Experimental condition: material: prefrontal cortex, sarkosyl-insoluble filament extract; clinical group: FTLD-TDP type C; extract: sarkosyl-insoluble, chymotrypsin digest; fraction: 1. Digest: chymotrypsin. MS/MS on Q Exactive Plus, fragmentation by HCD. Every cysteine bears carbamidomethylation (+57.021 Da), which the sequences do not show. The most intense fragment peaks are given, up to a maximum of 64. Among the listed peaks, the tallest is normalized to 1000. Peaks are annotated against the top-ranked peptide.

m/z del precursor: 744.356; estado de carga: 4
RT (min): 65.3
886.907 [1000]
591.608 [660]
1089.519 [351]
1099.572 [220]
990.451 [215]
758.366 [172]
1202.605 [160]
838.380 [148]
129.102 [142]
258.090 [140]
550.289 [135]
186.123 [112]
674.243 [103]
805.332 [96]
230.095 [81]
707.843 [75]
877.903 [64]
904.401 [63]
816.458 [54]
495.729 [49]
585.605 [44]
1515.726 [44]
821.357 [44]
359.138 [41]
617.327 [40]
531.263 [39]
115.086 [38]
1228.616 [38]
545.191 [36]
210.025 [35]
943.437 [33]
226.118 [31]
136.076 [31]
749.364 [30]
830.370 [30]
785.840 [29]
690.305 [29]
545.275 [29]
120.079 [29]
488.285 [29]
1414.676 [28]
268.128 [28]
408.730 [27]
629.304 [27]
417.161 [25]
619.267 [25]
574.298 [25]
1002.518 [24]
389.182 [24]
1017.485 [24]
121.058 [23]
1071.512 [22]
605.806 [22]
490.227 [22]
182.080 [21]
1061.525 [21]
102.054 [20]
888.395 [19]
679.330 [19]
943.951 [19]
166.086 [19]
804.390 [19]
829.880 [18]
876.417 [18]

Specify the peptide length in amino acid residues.
Its length is 27 residues.

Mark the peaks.
102.05 -> imm E, 136.08 -> imm Y, 186.12 -> b2, 226.12 -> PQ internal, 230.10 -> PC-CO internal, 258.09 -> PC internal, 359.14 -> PCT internal, 389.18 -> PQY internal, 408.73 -> y7 2+, 417.16 -> TEAD internal, 488.29 -> y4, 490.23 -> PQYT internal, 495.73 -> b9 2+, 550.29 -> y10 2+, 574.30 -> b5, 591.61 -> y16 3+, 605.81 -> y11-H2O 2+, 617.33 -> y5, 619.27 -> PQYTE internal, 629.30 -> y17 3+, 674.24 -> PCTGEE internal, 679.33 -> y12 2+, 690.31 -> PQYTEA internal, 707.84 -> y13 2+, 749.36 -> y14-H2O 2+, 758.37 -> y14 2+, 804.39 -> b7, 816.46 -> y7, 838.38 -> y15 2+, 877.90 -> y16-H2O 2+, 886.91 -> y16 2+, 990.45 -> b9, 1002.52 -> y9, 1061.53 -> a10, 1071.51 -> b10-H2O, 1089.52 -> b10, 1099.57 -> y10, 1202.61 -> b11, 1228.62 -> y11, 1414.68 -> y13, 1515.73 -> y14

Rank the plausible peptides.
GKPQYTEADVIPCTGEEPGEAKEREAL (0.99)

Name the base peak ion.
Ion y16 2+ is the peak at m/z 886.907: the last 16 residues (PCTGEEPGEAKEREAL), charge 2+.

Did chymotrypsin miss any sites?
1 in total, after Y5.